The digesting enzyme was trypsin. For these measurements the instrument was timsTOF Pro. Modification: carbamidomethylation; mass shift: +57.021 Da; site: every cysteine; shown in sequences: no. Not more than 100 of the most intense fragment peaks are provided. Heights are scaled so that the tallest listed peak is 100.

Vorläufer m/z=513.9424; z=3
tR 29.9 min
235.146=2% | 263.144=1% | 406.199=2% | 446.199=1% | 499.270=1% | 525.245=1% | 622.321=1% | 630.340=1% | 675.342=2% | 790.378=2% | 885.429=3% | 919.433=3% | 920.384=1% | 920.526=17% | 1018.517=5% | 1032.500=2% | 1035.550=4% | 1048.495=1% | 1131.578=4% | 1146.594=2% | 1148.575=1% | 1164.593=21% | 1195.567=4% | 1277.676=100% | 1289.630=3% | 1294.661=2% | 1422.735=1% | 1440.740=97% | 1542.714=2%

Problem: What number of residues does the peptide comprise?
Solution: Peptide length = 12 residues.

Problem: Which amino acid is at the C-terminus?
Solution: K, lysine.

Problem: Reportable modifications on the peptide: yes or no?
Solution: Negative.

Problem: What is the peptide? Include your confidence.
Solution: VYIEDLREEFVK
Confidence: very high, 99%

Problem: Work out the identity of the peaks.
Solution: 235.146 a2+, 406.199 int. YIE, 630.340 y10-H2O++, 920.526 y7+, 1018.517 b8+, 1035.550 y8+, 1164.593 y9+, 1277.676 y10+, 1422.735 y11-H2O+, 1440.740 y11+